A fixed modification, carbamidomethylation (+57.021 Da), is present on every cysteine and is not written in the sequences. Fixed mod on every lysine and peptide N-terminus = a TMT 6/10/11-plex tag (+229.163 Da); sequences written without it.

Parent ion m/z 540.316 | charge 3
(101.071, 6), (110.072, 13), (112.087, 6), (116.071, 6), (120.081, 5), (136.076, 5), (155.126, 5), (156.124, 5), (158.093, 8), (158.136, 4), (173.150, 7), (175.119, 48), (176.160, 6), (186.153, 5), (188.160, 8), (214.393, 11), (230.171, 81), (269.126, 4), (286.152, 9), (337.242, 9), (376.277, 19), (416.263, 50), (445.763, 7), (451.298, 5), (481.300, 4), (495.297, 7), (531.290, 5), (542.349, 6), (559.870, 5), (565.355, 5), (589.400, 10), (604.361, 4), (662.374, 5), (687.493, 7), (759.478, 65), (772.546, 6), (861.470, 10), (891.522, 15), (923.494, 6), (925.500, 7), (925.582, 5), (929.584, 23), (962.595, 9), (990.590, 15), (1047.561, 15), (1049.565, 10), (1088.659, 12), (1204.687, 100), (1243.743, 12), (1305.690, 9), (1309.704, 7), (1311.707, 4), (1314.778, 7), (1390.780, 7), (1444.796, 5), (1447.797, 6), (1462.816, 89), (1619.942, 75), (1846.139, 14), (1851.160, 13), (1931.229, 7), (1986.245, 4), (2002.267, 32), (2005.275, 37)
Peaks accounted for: {"y1": 175.119, "y3": 416.263, "y4": 531.290, "b3": 759.478, "b4(2+)": 445.763, "b5(2+)": 495.297, "b6": 1088.659, "y1-NH3": 158.093, "y2-NH3": 286.152, "immonium Q": 101.071, "immonium R-NH3": 112.087, "tag ion": 230.171}
First choice: GKDMVVDIQR, firm, 99%
Modified residues: only the fixed ones
Molecular formula: C64[13C]8H125N17[15N]2O20S
Theoretical neutral mass: 1617.9278 Da
Matched intensity: 30%
Bond coverage: 6 of 9
Protein: Nuclear migration protein nudC (NUDC, Q9Y266)
Protein positions: 195-204
Taxon: Homo sapiens
Precursor neutral mass: 1617.926 Da
Order not fixed by the main ion series: G1-D3, I8-Q9

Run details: The origin of the sample is Homo sapiens. The digest was prepared with trypsin. Acquired on Q Exactive HF-X. Note that fragments of known charge are reported as if singly charged.